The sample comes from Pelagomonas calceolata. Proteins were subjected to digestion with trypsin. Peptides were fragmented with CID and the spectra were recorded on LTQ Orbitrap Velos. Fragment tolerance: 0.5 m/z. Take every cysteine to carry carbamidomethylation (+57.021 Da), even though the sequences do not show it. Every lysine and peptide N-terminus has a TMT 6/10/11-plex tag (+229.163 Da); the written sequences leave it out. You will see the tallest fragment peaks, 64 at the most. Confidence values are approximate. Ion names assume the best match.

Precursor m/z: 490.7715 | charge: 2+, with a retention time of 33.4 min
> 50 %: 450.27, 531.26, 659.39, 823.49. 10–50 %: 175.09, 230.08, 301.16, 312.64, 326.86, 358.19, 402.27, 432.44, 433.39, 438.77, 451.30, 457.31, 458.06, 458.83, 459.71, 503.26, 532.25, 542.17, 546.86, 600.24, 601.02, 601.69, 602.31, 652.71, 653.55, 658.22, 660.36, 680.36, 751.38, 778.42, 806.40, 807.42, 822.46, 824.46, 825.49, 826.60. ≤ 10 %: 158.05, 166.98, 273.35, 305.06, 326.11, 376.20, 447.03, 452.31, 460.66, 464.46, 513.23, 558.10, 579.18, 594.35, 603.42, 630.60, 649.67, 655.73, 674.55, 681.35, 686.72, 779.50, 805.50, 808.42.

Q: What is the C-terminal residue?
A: R, arginine.

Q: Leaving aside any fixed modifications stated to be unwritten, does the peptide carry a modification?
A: No modifications to list.

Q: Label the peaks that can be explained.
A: 175.09 is y1, 450.27 is y4, 579.18 is y5, 680.36 is y6, 301.16 is b1, 402.27 is b2, 531.26 is b3, 602.31 is b4, 659.39 is b5, 806.40 is b6, 158.05 is y1-NH3, 513.23 is b3-H2O, 503.26 is a3, 451.30 is y4 iso1, 532.25 is b3 iso1, 603.42 is b4 iso1, 660.36 is b5 iso1, 681.35 is y6 iso1, 807.42 is b6 iso1

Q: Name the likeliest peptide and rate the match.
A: ATEAGFR (confidence 99%)

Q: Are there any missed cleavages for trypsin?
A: No.